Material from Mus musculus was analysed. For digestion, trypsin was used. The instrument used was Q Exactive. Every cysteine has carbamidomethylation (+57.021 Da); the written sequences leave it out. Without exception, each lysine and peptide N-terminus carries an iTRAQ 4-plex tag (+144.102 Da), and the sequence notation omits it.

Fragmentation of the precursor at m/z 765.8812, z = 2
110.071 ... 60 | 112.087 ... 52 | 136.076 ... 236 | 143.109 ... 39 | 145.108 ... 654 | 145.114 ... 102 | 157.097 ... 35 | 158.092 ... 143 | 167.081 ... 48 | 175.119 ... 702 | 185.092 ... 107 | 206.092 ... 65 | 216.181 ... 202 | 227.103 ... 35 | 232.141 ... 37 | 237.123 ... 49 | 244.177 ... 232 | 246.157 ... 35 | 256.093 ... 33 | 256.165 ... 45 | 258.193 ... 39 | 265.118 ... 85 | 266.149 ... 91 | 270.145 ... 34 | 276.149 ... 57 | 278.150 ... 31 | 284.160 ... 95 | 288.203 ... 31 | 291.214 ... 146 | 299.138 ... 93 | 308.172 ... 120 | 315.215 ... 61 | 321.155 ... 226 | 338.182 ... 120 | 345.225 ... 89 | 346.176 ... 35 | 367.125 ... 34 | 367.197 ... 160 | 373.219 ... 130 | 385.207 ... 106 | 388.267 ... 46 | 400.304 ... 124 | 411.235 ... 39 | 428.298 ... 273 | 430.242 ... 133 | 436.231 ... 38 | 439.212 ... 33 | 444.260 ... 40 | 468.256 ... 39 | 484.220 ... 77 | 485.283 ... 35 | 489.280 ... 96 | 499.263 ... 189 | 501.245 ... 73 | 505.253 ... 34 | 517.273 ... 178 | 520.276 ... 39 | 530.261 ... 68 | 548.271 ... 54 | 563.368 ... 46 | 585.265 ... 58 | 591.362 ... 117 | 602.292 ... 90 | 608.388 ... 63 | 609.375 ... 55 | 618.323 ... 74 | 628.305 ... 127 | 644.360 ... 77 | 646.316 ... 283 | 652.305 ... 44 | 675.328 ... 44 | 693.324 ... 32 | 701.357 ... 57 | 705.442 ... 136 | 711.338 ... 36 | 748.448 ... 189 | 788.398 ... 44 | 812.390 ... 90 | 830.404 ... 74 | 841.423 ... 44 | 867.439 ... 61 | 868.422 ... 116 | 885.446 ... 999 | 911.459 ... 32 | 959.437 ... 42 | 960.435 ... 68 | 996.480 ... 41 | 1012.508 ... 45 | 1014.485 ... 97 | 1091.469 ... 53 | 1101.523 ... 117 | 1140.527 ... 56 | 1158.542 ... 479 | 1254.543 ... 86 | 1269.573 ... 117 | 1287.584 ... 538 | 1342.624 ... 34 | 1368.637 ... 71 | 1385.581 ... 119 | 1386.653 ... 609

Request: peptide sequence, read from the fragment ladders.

Precursor neutral mass is 1529.748 Da (m/z 765.8812, charge state 2+).

Take water plus a proton (19.018) as the start and read the y series from the C-terminus:
y1 175.119: +156.101 = R
y2 338.182: +163.063 = Y
y3 501.245: +163.063 = Y
y4 602.292: +101.047 = T
y5 701.357: +99.065 = V
y6 788.398: +87.041 = S
y7 885.446: +97.048 = P
y8 1014.485: +129.039 = E
y9 1101.523: +87.038 = S
y10 1158.542: +57.019 = G
y11 1287.584: +129.042 = E
Last y -> MH+ (whole peptide): 243.17 = V with the terminal +144.10

The b ions, taken from the N-terminus, build up from a proton (1.007):
b1 244.177: +243.170 = V with the terminal +144.10
b2 373.219: +129.042 = E
b3 430.242: +57.023 = G
b4 517.273: +87.031 = S
b5 646.316: +129.043 = E
b7 830.404: +184.088 = a gap that could be P + S

The matched sequence, VEGSEPSVTYYR, has a theoretical mass of 1529.748 Da.

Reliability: near certain
Peak labels:
885.446  y7
175.119  y1
145.108  intact tag
1287.584  y11
1158.542  y10
646.316  b5
136.076  Y immonium
244.177  b1
321.155  y2-NH3
216.181  a1
499.263  b4-H2O
517.273  b4
158.092  y1-NH3
430.242  b3
373.219  b2
628.305  b5-H2O
338.182  y2
1101.523  y9
1269.573  y11-H2O
868.422  y7-NH3
185.092  int. PS
385.207  int. PSVT
1014.485  y8
489.280  a4
284.160  int. PSV
266.149  int. PSV-H2O
602.292  y4
812.390  b7-H2O
345.225  a2
265.118  int. TY
484.220  y3-NH3
830.404  b7
618.323  a5
501.245  y3
867.439  y7-H2O
585.265  y4-NH3
701.357  y5
1140.527  y10-H2O
548.271  int. PSVTY
112.087  R-NH3 immonium
237.123  int. TY-CO
167.081  int. PS-H2O
1012.508  b9-H2O
788.398  y6
996.480  y8-H2O
711.338  int. PSVTYY
227.103  int. EP
157.097  int. PS-CO
911.459  b8-H2O